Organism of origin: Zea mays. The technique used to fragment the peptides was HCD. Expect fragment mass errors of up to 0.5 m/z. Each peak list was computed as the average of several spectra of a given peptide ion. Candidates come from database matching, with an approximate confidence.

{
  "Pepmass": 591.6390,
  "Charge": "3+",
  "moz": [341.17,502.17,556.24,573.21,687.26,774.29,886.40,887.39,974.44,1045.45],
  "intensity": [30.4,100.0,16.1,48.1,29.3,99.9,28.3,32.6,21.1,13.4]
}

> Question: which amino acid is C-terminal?
Residue: lysine (K).

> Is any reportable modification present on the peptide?
No modification to report.

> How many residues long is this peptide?
17 residues in total.

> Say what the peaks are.
502.17 [y4+] | 573.21 [y5+] | 687.26 [y6+] | 774.29 [y7+] | 887.39 [y8+] | 974.44 [y9+] | 1045.45 [y10+] | 556.24 [b5+] | 886.40 [b9+]

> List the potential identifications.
{"KAIENTAASISNAPEEK": "firm"}

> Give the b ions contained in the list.
b5 and b9.

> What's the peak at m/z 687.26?
Peak at m/z 687.26, assigned y6+: the last 6 residues (NAPEEK), charge 1+.